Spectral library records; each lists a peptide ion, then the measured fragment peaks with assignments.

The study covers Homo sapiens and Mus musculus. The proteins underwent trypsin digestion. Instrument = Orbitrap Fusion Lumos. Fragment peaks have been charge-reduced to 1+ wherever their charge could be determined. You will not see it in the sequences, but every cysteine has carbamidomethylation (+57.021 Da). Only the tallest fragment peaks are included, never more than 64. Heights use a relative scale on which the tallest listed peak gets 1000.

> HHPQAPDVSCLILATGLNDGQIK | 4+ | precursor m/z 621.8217
- '169.097': 56
- '175.119': 102
- '178.270': 105
- '201.123': 103
- '203.103': 46
- '213.087': 73
- '234.145': 66
- '235.107': 325
- '242.186': 100 y2-H2O
- '258.098': 78
- '261.161': 49
- '263.103': 386
- '268.166': 75
- '275.125': 156 b2
- '286.141': 59 b5++
- '312.156': 43 internal PDV
- '361.153': 42 internal SCL
- '376.187': 283
- '376.238': 44
- '378.242': 73
- '387.210': 44
- '397.210': 69
- '401.288': 48
- '427.718': 79
- '445.278': 118 y4
- '491.327': 85
- '500.237': 50 b4
- '510.296': 44
- '551.249': 42
- '560.305': 77 y5
- '564.864': 133
- '571.273': 199 b5
- '576.284': 70
- '627.383': 1000
- '648.295': 47
- '649.297': 93
- '657.352': 59
- '672.307': 61 internal PDVSCL
- '674.348': 141 y6
- '678.326': 83 b12++
- '755.478': 476
- '772.424': 61
- '783.356': 352 b7
- '784.346': 47
- '787.439': 48 y7
- '820.426': 63
- '844.454': 250 y8
- '868.562': 416
- '882.421': 302 b8
- '938.494': 49
- '945.500': 225 y9
- '951.445': 226 b9-H2O
- '969.456': 152 b9
- '981.644': 104
- '999.542': 47
- '1016.540': 216 y10
- '1020.467': 276
- '1038.476': 260
- '1111.474': 169 b10-H2O
- '1111.614': 76 y11-H2O
- '1129.484': 147 b10
- '1129.500': 74
- '1242.575': 51 b11
- '1633.859': 224
Match probability: 99%

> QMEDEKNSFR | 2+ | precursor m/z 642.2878
- '129.102': 378
- '130.086': 83
- '147.113': 160
- '166.098': 67
- '167.082': 406
- '175.119': 533 y1
- '183.150': 88
- '184.109': 189
- '209.102': 72
- '211.144': 63
- '214.101': 232
- '232.112': 87 a2
- '240.135': 110
- '242.097': 175 b2-H2O
- '243.080': 83 b2-NH3
- '248.160': 81
- '255.073': 139
- '282.182': 176
- '283.185': 182
- '289.186': 70
- '290.191': 88
- '322.188': 88 y2
- '326.183': 91 y5++
- '339.166': 82
- '345.177': 66
- '346.084': 197
- '353.220': 283
- '354.223': 336
- '360.226': 151
- '361.185': 115
- '371.142': 93 b3-H2O
- '381.701': 194 y6-H2O++
- '409.221': 238 y3
- '414.247': 134
- '417.158': 121
- '424.258': 136
- '425.261': 288
- '445.154': 213
- '448.223': 85 y7++
- '486.165': 145 b4-H2O
- '496.297': 63
- '506.242': 76 y4-NH3
- '516.188': 72
- '523.265': 493 y4
- '578.261': 77 y9++
- '578.751': 67
- '625.252': 70
- '631.344': 429
- '651.358': 317 y5
- '653.247': 180
- '676.292': 209
- '677.294': 210
- '763.383': 133 y6-NH3
- '780.403': 686 y6
- '789.374': 141
- '790.382': 208
- '839.442': 64
- '895.430': 578 y7
- '1007.461': 71
- '1024.472': 834 y8
- '1155.501': 144
- '1173.492': 364
- '1237.495': 228
- '1265.565': 1000
Match probability: 99%